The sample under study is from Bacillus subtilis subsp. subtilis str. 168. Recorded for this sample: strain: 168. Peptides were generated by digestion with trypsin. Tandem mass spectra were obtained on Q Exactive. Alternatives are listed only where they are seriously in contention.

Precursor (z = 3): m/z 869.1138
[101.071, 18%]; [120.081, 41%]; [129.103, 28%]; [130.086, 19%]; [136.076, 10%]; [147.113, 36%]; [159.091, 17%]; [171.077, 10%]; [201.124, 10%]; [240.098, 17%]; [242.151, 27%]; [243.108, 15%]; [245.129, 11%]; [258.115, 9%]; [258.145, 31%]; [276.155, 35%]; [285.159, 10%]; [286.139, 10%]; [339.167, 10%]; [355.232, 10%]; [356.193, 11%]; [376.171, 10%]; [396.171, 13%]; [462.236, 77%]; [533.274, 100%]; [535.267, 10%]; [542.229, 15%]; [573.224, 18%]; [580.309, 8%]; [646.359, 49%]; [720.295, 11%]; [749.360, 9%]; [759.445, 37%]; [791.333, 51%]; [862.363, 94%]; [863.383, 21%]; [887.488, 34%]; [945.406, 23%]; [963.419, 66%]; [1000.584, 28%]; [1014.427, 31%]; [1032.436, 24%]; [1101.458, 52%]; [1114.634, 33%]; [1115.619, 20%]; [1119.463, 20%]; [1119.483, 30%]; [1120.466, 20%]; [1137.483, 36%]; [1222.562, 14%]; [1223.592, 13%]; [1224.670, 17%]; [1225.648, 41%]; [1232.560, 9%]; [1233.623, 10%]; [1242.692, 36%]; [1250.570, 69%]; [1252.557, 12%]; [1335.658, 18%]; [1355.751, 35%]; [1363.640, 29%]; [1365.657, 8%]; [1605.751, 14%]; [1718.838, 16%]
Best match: ARDDDFAATSSLIQNLQLLAWEK [confident]
Mods: none | Monoisotopic mass: 2604.3184 Da | Precursor error: +0.5 ppm | Matched intensity: 77% | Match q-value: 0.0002 | Species: Bacillus subtilis | Observed mass: 2604.320 Da | Order not shown by the fragments: A1-D5
Fragment matches: 533.274: y4+ | 862.363: b8+ | 462.236: y3+ | 1250.570: b12+ | 963.419: b9+ | 791.333: b7+ | 646.359: y5+ | 120.081: F immonium | 1225.648: y10-NH3+ | 759.445: y6+ | 1137.483: b11+ | 147.113: y1+ | 1242.692: y10+ | 276.155: y2+ | 887.488: y7+ | 1114.634: y9+ | 258.145: y2-H2O+ | 1363.640: b13+ | 129.103: y1-H2O+ | 1000.584: y8+ | 242.151: int(IQ) | 1032.436: b10-H2O+ | 945.406: b9-H2O+ | 1120.466: b11-NH3+ | 1119.463: b11-H2O+ | 130.086: y1-NH3+ | 1335.658: a13+ | 573.224: b5+ | 101.071: Q immonium | 159.091: W immonium | 1224.670: y10-H2O+ | 1718.838: b16+ | 243.108: int(QN) | 1605.751: b15+ | 396.171: b7++ | 720.295: b6+ | 356.193: int(IQN) | 355.232: int(LIQ) | 201.124: int(SL) | 1232.560: b12-H2O+